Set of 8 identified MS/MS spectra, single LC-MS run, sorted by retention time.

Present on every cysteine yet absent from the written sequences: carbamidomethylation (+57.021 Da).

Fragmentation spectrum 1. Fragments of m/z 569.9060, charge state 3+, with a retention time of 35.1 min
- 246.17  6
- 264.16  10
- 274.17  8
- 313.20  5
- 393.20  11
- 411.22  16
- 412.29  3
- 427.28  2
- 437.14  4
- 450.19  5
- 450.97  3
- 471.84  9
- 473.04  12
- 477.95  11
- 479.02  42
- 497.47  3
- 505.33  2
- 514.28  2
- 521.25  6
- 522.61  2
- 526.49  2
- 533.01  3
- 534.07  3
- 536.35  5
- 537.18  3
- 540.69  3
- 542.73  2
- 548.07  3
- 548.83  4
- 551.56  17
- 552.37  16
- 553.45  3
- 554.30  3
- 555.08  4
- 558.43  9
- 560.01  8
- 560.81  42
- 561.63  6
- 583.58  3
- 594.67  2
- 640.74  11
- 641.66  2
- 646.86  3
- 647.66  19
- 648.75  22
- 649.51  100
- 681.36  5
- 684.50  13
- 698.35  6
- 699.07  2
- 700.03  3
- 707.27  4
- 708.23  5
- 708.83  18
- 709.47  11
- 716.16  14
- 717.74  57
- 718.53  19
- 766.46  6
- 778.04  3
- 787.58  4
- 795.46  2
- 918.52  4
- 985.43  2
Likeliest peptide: SWHPEEFNCAHCK(+6.02)
Probability: 99%
Monoisotopic mass: 1706.7025 Da
Cleavages seen: 9 of 12
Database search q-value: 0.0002
Explained peaks:
* 246.17 = a(2)
* 274.17 = b(2)
* 313.20 = y(2)
* 393.20 = b(3)-H2O
* 411.22 = b(3)
* 412.29 = b(3) isotope
* 450.19 = y(3)
* 471.84 = y(7)++
* 479.02 = y(11)+++
* 514.28 = b(8)++
* 521.25 = y(4)
* 536.35 = y(8)++
* 649.51 = y(10)++
* 681.36 = y(5)
* 698.35 = b(11)++
* 708.83 = y(11)-H2O++
* 717.74 = y(11)++
* 766.46 = b(6)
* 795.46 = y(6)

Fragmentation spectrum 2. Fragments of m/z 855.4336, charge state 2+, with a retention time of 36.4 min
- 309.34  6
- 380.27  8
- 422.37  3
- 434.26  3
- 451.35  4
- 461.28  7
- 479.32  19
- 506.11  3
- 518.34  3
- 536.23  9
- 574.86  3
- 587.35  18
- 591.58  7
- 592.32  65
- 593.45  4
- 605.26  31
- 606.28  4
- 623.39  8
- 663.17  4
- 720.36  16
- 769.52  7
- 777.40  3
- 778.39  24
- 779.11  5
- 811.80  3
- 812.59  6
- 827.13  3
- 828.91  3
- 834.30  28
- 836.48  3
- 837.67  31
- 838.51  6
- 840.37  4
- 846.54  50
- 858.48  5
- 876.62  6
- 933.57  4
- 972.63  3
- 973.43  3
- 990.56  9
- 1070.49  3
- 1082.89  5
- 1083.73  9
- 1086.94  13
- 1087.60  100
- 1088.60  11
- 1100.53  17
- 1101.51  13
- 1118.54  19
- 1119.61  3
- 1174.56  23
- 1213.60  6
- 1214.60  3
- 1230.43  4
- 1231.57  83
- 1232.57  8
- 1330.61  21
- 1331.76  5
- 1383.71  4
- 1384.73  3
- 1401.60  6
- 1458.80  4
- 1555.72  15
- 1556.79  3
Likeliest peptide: GPPGAVGSPGVNGAPGEAGR(+6.02)
Probability: 99%
Monoisotopic mass: 1708.8588 Da
Cleavages seen: 11 of 19
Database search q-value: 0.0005
Explained peaks:
* 380.27 = b(5)
* 451.35 = a(6)
* 461.28 = b(6)-H2O
* 479.32 = b(6)
* 518.34 = b(7)-H2O
* 536.23 = b(7)
* 592.32 = y(6)
* 593.45 = y(6) isotope
* 605.26 = b(8)-H2O
* 606.28 = b(8)-H2O isotope
* 623.39 = b(8)
* 663.17 = y(7)
* 720.36 = b(9) or y(8)
* 777.40 = b(10)
* 778.39 = y(18)++
* 827.13 = y(19)++
* 834.30 = y(9)
* 846.54 = parent-H2O++
* 858.48 = b(11)-H2O
* 876.62 = b(11)
* 933.57 = y(10)
* 990.56 = y(11) or b(12)
* 1070.49 = y(12)-NH3
* 1087.60 = y(12)
* 1088.60 = y(12) isotope
* 1100.53 = b(14)-H2O
* 1118.54 = b(14)
* 1119.61 = b(14) isotope
* 1174.56 = y(13)
* 1213.60 = y(14)-H2O
* 1231.57 = y(14)
* 1232.57 = y(14) isotope
* 1330.61 = y(15)
* 1331.76 = y(15) isotope
* 1458.80 = y(17)
* 1555.72 = y(18)
* 1556.79 = y(18) isotope

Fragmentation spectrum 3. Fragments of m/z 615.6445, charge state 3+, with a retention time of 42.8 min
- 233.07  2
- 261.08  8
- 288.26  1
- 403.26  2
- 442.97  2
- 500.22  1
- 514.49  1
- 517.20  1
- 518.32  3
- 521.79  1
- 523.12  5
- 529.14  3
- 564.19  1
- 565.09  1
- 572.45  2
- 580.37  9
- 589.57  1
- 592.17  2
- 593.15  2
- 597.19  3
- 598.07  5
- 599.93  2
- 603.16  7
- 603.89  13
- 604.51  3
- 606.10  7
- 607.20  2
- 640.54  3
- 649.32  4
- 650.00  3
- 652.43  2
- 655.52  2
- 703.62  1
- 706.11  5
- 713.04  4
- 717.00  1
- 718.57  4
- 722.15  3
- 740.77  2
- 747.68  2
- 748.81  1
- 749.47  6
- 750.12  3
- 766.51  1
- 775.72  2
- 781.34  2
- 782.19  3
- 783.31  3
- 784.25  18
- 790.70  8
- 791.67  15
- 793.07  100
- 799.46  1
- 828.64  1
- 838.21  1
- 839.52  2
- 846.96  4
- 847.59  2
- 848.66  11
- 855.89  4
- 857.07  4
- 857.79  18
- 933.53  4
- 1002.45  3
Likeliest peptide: MESSINHISQTVDIHK(+6.02)
Probability: 99%
Monoisotopic mass: 1843.9194 Da
Cleavages seen: 10 of 15
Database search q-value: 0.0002
Explained peaks:
* 233.07 = a(2)
* 261.08 = b(2)
* 403.26 = y(3)
* 518.32 = y(4)
* 649.32 = y(11)++
* 706.11 = y(12)++
* 718.57 = y(6)
* 722.15 = b(13)++
* 749.47 = y(13)++
* 784.25 = y(14)-H2O++
* 793.07 = y(14)++
* 846.96 = b(15)++
* 848.66 = y(15)-H2O++
* 857.79 = y(15)++
* 933.53 = y(8)

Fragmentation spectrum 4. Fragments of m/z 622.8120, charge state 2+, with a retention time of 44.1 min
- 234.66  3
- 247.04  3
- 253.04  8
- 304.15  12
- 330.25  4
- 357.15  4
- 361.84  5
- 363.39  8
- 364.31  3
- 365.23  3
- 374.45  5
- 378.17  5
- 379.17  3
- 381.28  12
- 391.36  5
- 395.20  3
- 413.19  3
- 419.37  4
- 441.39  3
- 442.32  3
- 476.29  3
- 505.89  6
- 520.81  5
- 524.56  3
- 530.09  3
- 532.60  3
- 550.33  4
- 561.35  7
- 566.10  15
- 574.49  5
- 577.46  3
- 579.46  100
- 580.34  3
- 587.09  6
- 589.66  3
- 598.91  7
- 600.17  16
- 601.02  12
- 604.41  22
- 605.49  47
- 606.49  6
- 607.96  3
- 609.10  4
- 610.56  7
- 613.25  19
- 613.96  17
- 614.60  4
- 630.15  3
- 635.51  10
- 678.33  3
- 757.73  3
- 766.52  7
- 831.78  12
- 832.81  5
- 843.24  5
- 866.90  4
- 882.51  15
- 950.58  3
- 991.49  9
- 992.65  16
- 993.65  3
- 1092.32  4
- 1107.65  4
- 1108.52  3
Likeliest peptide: HDCPVCLPLK(+6.02)
Probability: 85%
Next best: another sequence or form (15%)
Monoisotopic mass: 1243.6149 Da
Cleavages seen: 4 of 9
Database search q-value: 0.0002
Explained peaks:
* 253.04 = b(2)
* 363.39 = y(3)
* 395.20 = b(3)-H2O
* 413.19 = b(3)
* 613.96 = parent-H2O++
* 882.51 = b(7)
* 992.65 = y(8)
* 993.65 = y(8) isotope
* 1107.65 = y(9)
* 1108.52 = y(9) isotope

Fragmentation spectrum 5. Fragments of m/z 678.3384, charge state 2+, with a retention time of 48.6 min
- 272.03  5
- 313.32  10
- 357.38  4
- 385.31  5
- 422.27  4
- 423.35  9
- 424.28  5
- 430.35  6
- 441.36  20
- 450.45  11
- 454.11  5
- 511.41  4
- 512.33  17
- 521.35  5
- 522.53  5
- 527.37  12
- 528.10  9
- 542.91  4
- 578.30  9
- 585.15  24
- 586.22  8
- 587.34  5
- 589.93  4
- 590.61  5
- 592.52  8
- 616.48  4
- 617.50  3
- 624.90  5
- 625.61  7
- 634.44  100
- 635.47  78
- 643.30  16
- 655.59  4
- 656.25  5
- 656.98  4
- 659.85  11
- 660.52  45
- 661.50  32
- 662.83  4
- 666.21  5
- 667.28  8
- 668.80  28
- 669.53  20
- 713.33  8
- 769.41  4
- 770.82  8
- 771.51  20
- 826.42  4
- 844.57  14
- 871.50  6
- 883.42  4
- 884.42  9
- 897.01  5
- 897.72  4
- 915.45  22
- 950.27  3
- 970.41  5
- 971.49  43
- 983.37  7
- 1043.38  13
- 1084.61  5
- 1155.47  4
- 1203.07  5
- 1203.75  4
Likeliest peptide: AEAISLQMAQCK(+6.02)
Probability: 99%
Monoisotopic mass: 1354.6680 Da
Cleavages seen: 10 of 11
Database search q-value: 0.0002
Explained peaks:
* 272.03 = b(3)
* 313.32 = y(2)
* 357.38 = a(4)
* 385.31 = b(4)
* 423.35 = y(3)-H2O
* 441.36 = y(3)
* 454.11 = b(5)-H2O
* 512.33 = y(4)
* 542.91 = y(9)++
* 578.30 = y(10)++
* 585.15 = b(6)
* 586.22 = b(6) isotope
* 643.30 = y(5)
* 669.53 = parent-H2O++
* 713.33 = b(7)
* 771.51 = y(6)
* 826.42 = b(8)-H2O
* 844.57 = b(8)
* 884.42 = y(7)
* 915.45 = b(9)
* 971.49 = y(8)
* 1043.38 = b(10)
* 1084.61 = y(9)
* 1155.47 = y(10)
* 1203.75 = b(11)

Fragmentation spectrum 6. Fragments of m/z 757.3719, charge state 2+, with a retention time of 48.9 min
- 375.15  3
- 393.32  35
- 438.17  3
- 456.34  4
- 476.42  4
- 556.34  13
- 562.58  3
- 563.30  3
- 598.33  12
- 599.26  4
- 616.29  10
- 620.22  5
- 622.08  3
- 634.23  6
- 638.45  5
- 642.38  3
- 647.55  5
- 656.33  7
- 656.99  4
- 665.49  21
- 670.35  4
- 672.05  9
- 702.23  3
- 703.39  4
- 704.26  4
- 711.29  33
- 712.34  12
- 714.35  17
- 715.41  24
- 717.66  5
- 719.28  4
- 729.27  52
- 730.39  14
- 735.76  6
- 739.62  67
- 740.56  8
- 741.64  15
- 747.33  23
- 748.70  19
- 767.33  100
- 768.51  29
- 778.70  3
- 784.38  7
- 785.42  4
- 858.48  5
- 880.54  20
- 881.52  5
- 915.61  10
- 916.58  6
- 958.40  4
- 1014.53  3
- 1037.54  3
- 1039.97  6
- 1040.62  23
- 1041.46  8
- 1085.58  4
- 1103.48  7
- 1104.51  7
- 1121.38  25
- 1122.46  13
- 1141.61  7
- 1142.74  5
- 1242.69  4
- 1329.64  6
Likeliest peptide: AISTTCIPNYPDR(+6.02)
Probability: 99%
Monoisotopic mass: 1512.7338 Da
Cleavages seen: 9 of 12
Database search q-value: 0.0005
Explained peaks:
* 393.32 = y(3)
* 456.34 = b(5)-H2O
* 556.34 = y(4)
* 616.29 = b(6)-H2O
* 622.08 = y(10)++
* 634.23 = b(6)
* 665.49 = y(11)++
* 670.35 = y(5)
* 729.27 = b(7)-H2O
* 730.39 = b(7)-H2O isotope
* 747.33 = b(7)
* 748.70 = parent-H2O++
* 767.33 = y(6)
* 768.51 = y(6) isotope
* 880.54 = y(7)
* 881.52 = y(7) isotope
* 958.40 = b(9)
* 1040.62 = y(8)
* 1041.46 = y(8) isotope
* 1103.48 = b(10)-H2O
* 1104.51 = b(10)-NH3
* 1121.38 = b(10)
* 1122.46 = b(10) isotope
* 1141.61 = y(9)
* 1142.74 = y(9) isotope
* 1242.69 = y(10)
* 1329.64 = y(11)

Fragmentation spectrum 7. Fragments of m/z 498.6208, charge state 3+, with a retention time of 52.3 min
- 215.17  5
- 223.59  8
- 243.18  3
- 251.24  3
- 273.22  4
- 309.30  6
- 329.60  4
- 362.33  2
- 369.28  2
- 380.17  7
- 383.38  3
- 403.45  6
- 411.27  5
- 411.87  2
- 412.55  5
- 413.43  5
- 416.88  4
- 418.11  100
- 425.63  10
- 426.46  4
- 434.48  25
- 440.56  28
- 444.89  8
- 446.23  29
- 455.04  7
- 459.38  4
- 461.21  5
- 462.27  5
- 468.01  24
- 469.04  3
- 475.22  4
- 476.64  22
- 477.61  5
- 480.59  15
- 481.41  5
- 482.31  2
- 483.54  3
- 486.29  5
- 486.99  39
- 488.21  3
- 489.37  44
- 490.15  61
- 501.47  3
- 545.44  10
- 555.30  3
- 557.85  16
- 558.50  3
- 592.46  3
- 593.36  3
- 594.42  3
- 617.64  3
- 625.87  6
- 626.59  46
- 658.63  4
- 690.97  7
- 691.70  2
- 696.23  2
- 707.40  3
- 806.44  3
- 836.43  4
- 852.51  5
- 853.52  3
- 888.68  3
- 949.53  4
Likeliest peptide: LEHLITELVHQR(+6.02)
Probability: 99%
Monoisotopic mass: 1492.8457 Da
Cleavages seen: 10 of 11
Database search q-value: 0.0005
Explained peaks:
* 215.17 = a(2)
* 243.18 = b(2)
* 309.30 = y(2)
* 380.17 = b(3)
* 418.11 = y(10)+++
* 444.89 = y(7)++
* 446.23 = y(3)
* 501.47 = y(8)++
* 545.44 = y(4)
* 557.85 = y(9)++
* 626.59 = y(10)++
* 690.97 = y(11)++
* 707.40 = b(6)
* 836.43 = b(7)
* 949.53 = b(8)

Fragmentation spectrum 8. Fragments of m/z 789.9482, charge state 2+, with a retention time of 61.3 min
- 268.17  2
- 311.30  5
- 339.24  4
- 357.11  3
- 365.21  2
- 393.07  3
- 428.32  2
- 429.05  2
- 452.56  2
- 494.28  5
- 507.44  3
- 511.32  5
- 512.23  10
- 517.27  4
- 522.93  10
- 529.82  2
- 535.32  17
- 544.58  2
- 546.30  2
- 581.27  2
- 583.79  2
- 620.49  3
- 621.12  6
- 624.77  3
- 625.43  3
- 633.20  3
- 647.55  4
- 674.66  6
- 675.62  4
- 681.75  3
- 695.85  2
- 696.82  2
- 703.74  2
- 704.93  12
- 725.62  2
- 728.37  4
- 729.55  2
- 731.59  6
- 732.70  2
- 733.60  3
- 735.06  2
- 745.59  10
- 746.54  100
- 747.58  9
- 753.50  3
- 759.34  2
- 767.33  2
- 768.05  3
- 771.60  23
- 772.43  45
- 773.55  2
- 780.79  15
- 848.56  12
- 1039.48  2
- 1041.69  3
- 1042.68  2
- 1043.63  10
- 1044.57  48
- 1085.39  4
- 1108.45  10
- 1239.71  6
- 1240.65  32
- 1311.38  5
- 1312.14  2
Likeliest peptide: LGPAPVPVGPLSPESR(+6.02)
Probability: 99%
Monoisotopic mass: 1577.8873 Da
Cleavages seen: 7 of 15
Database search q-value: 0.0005
Explained peaks:
* 311.30 = a(4)
* 339.24 = b(4)
* 494.28 = y(4)
* 507.44 = a(6)
* 517.27 = b(6)-H2O
* 522.93 = y(10)++
* 535.32 = b(6)
* 581.27 = y(5)
* 704.93 = y(14)++
* 731.59 = b(8)
* 732.70 = b(8) isotope
* 733.60 = y(15)++
* 780.79 = parent-H2O++
* 848.56 = y(8)
* 1044.57 = y(10)
* 1240.65 = y(12)

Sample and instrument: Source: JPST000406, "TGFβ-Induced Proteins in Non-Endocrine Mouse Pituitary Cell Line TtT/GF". Species: Mus musculus. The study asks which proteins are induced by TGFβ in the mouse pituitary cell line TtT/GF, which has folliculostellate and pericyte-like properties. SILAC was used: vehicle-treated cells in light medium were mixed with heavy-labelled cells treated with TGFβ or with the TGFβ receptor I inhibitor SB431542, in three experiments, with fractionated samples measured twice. The sample: strain: TtT/GF; material: cultured cells; silac mix: vehicle (light) and TGFβ (heavy); fraction: fraction 13. Digestion was done with trypsin. The peptides were measured on LTQ Orbitrap. Fragments were measured at unit resolution, so match them within 0.5 m/z.